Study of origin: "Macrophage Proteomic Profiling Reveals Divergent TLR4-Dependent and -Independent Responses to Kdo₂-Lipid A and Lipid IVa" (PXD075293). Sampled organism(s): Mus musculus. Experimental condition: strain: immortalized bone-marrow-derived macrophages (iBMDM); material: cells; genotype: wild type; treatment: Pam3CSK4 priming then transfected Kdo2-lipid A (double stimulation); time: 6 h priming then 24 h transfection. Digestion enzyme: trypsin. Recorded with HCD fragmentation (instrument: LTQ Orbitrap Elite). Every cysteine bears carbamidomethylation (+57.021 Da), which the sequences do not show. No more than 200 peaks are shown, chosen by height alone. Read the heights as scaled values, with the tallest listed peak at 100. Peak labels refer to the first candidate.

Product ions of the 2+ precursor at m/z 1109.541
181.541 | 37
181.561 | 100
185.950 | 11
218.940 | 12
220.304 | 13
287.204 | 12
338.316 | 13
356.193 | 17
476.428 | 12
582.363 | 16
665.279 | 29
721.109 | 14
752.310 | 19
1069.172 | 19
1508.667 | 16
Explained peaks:
* 665.28 = y5
* 752.31 = y6
* 356.19 = internal LQN
* 582.36 = b5
* 1508.67 = y12
Match: ILQNIQVFDFTFSPEEM[Dioxidation]K - 35%
Observed mass: 2217.067 Da